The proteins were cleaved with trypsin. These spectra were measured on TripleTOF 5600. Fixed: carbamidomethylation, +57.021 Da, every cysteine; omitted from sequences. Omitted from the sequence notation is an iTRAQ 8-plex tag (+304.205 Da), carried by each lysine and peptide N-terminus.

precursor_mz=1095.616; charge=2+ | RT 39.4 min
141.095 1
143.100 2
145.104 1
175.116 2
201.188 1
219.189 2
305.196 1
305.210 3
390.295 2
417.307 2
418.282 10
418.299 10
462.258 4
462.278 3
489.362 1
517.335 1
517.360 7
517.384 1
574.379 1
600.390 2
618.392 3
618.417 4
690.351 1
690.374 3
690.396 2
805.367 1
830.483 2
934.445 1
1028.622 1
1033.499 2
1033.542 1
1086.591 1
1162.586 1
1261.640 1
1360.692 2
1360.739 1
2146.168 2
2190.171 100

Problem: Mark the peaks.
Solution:
  2190.171 parent
  418.299 b1
  517.360 b2
  462.258 y4
  618.417 b3
  690.374 y6
  305.210 whole tag
  1360.692 y12
  1033.499 y9
  830.483 b5
  390.295 a1
  600.390 b3-18
  175.116 y1
  934.445 y8
  1261.640 y11
  489.362 a2
  1086.591 parent-18^2+
  1028.622 b7

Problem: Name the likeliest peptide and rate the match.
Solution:
1. IVTPDVVEVEDLDSTVR: 0.99

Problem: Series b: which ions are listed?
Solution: b1, b2, b3, b5 and b7.

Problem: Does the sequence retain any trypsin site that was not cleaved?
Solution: There are none.